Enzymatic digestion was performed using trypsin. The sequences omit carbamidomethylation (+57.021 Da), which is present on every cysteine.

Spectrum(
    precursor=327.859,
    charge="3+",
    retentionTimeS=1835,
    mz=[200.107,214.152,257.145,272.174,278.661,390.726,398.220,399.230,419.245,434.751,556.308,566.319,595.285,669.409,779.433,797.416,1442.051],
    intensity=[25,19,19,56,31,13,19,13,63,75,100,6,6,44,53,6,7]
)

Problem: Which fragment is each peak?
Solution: 556.308 y4; 434.751 y7^2; 419.245 y3; 272.174 y2; 669.409 y5; 278.661 y4^2; 200.107 internal AQ; 398.220 internal IHF; 399.230 y6^2; 390.726 y6-17^2

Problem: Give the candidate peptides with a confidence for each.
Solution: LAQIHFPR
Conf.: near certain